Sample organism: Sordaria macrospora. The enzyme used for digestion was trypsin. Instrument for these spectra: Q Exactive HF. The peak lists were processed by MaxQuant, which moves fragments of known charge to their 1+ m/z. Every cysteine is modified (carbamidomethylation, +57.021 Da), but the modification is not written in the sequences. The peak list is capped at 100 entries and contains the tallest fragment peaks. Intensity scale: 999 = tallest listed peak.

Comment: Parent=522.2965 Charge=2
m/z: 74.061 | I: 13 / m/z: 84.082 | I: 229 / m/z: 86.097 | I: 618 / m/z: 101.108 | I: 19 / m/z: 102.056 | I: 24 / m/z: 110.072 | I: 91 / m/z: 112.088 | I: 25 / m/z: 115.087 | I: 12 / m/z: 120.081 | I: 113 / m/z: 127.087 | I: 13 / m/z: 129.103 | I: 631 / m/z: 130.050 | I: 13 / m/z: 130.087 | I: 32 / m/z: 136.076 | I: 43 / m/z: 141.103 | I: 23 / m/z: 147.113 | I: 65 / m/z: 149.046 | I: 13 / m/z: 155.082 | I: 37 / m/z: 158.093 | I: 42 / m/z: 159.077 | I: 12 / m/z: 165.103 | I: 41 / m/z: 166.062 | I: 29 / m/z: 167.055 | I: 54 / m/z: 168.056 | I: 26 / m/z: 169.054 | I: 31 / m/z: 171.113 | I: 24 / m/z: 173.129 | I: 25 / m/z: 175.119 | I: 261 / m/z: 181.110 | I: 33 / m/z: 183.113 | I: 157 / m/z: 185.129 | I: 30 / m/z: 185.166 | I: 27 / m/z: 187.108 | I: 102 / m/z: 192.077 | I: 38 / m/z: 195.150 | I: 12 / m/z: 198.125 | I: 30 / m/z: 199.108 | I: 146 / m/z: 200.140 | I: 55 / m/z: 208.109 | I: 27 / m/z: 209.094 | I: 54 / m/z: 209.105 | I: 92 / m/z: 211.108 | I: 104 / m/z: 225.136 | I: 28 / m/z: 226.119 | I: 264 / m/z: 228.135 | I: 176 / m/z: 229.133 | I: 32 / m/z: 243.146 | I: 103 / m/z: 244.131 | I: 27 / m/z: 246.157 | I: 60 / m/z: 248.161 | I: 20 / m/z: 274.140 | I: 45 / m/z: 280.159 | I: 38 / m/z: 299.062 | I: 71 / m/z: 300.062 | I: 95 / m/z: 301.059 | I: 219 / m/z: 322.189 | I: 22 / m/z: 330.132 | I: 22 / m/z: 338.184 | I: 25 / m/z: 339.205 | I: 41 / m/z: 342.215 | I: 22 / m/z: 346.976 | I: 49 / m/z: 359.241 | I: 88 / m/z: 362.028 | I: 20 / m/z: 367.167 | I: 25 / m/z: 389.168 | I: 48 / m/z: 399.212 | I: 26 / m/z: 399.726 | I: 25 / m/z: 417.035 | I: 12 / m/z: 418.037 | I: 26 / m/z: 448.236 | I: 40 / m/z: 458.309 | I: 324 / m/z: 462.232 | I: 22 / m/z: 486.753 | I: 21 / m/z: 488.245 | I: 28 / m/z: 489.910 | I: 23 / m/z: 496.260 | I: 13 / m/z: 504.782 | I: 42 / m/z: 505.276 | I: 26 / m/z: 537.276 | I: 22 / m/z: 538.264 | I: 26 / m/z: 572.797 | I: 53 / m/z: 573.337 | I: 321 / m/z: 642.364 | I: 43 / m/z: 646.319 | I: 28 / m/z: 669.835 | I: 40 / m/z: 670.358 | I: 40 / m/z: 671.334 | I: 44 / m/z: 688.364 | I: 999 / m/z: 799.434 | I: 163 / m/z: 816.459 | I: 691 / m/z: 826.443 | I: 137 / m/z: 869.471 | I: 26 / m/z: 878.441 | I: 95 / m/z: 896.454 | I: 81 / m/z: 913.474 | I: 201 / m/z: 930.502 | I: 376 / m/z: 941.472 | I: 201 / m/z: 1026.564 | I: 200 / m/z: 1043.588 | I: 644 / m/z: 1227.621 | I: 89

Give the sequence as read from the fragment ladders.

Neutral mass 1042.578 Da (precursor m/z 522.2965, 2+).

Stepping through the y ions from the C-terminus, beginning from water plus a proton (19.018):
y1 175.119: +156.101 = R
y2 246.157: +71.038 = A
y3 359.241: +113.084 = L/I
y4 458.309: +99.068 = V
y5 573.337: +115.028 = D
y6 688.364: +115.027 = D
y7 816.459: +128.095 = K
y8 930.502: +114.043 = N
Step from the final y ion to the whole peptide (MH+): 113.08 = L/I

With a proton (1.007) as the starting point, the b ladder from the N-terminus reads:
b2 228.135: +227.128 = possibly A + R, or L/I + N, or Q + V
b 869.471: +641.336 = an unread stretch
From the last b ion to the whole peptide (MH+, less water): 156.10 = R

Match = LNKDDVLAR, mass (calc.) = 1042.577 Da. The steps do not tell L from I, so the letters chosen there are not shown by the ladders.

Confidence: firm
Peak assignments:
y6 688.36
y7 816.46
precursor 1043.59
immonium L/I 86.10
y8 930.50
y4 458.31
y5 573.34
y1 175.12
immonium K-NH3 84.08
y8-NH3 913.47
b2 228.14
y7-NH3 799.43
b2-NH3 211.11
NK internal 243.15
y3 359.24
y2 246.16
a2 200.14
y6-NH3 671.33
y1-NH3 158.09
b3-NH3 339.21
y6-H2O 670.36
y2-NH3 229.13
LA internal 185.13
KD internal 244.13
b8 869.47
b7 2+ 399.73
immonium R-NH3 112.09
DDV internal 330.13
y3-NH3 342.22
immonium K 101.11